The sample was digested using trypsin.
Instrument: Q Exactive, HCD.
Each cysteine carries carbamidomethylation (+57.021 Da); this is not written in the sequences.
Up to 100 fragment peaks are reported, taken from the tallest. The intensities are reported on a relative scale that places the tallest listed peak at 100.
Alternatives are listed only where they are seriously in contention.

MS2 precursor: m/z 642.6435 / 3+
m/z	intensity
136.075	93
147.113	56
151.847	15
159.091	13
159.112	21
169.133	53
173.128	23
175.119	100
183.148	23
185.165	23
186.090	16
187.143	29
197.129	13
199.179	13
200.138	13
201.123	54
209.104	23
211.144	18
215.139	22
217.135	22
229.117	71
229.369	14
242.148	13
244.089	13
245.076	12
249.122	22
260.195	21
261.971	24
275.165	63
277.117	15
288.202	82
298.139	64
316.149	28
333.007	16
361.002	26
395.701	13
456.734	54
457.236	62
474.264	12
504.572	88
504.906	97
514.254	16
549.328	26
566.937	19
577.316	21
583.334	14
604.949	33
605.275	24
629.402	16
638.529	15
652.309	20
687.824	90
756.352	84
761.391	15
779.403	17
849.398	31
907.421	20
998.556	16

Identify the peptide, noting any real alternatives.
IDSVHAFEDFTDAFRR (prob. 99%)

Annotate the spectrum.
175.119 -> y1 +R, 549.328 -> y4 +AFR, 275.165 -> y4++, 456.734 -> y7++ +FTD, 514.254 -> y8++ +D, 652.309 -> y10++ +FE, 687.824 -> y11++ +A, 756.352 -> y12++ +H, 849.398 -> y14++ +SV, 604.949 -> y15+++ +D, 229.117 -> b2 +ID, 316.149 -> b3 +S, 298.139 -> b3-H2O, 201.123 -> a2, 457.236 -> y7++ M+1